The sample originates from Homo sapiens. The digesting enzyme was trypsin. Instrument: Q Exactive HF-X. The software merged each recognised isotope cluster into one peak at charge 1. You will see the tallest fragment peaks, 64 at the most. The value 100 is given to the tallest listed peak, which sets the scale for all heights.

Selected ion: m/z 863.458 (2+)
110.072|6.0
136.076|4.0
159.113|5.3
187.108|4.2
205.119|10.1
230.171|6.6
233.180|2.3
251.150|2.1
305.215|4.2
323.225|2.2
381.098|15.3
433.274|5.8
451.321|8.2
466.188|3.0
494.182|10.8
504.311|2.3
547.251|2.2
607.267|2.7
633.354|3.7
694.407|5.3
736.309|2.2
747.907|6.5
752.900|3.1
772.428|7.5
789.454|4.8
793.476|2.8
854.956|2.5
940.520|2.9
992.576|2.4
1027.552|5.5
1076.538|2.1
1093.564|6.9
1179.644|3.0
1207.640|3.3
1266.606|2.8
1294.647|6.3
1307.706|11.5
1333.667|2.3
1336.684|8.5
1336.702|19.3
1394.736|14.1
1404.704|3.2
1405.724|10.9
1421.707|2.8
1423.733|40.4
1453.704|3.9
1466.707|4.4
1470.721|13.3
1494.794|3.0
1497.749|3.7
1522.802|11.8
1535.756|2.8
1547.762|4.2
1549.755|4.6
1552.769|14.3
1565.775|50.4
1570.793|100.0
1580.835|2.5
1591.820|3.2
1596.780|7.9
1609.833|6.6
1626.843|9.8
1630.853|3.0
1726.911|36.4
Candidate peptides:
1) [TMTpro]-QAERPASYQSVSV	confident
Modified residues: a TMTpro tag on the N-terminus
Chemical formula: C68[13C]7H121N19[15N]2O25
Calculated monoisotopic mass: 1724.9018 Da
Matched intensity: 13%
Bonds covered: 6 of 12
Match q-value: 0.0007
Protein match: Serine racemase (SRR, Q9GZT4)
Order not fixed by the main ion series: P5-Y8, Q9-V11, S12-V13
Ions assigned: {"136.076": "imm(Y)", "187.108": "y2-H2O", "205.119": "y2", "305.215": "cleaved tag", "433.274": "b1", "504.311": "b2", "633.354": "b3", "772.428": "b4-NH3", "789.454": "b4", "940.520": "b6-NH3", "1027.552": "b7-NH3", "1076.538": "y10-NH3", "1093.564": "y10", "1179.644": "a8", "1207.640": "b8", "1591.820": "b12-NH3"}